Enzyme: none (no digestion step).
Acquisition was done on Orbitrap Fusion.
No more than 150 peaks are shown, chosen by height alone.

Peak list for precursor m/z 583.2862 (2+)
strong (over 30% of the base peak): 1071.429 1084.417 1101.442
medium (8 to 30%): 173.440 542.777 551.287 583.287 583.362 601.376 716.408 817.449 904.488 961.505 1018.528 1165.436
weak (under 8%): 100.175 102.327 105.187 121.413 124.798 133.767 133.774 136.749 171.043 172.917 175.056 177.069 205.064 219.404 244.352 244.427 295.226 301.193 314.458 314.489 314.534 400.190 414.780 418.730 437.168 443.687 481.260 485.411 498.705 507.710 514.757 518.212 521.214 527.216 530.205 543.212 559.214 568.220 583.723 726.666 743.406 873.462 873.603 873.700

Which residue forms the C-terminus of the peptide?
K (lysine).

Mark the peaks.
ion	m/z
a2	177.069
b2	205.064
y5++	301.193
y9++	481.260
prec-CH4SO++	551.287
prec++	583.287
y5	601.376
y6	716.408
y7	817.449
y8	904.488
y9	961.505
y10	1018.528

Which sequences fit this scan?
M[Oxidation]GGSTDGLRQK (99%)

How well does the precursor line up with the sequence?
The expected m/z is 583.2851, making the error +1.8 ppm.

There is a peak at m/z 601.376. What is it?
m/z 601.376 = y5; the last 5 residues (GLRQK), charge 1+.

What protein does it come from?
Protein transport protein Sec31A (SEC31A, O94979), residues 334 to 344.

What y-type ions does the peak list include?
y5, y6, y7, y8, y9 and y10.